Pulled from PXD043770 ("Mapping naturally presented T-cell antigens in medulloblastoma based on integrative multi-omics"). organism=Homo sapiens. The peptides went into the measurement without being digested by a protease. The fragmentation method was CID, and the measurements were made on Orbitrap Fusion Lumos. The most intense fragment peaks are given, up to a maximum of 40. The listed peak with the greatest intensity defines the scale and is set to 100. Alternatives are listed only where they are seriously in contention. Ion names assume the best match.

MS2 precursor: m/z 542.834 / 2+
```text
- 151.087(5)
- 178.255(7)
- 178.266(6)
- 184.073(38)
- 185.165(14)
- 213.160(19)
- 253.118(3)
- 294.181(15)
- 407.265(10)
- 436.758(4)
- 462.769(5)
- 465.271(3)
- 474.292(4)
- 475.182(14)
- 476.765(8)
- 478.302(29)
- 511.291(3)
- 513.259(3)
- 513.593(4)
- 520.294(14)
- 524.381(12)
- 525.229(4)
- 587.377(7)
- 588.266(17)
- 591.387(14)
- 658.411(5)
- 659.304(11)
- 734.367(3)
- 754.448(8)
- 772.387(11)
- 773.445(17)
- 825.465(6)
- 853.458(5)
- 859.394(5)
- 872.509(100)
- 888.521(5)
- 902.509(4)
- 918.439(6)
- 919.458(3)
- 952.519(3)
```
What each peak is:
872.51  y8+
213.16  b2+
773.45  y7+
185.17  a2+
587.38  y5+
825.47  b8+
658.41  y6+
436.76  y8++
474.29  y4+
Best candidate: IVVDAIDVLK
Certainty: secure, 99%
Lower-ranked matches: -
Modifications: none
Bonds covered: 6 of 9
Protein's organism: Homo sapiens
Precursor neutral mass: 1083.653 Da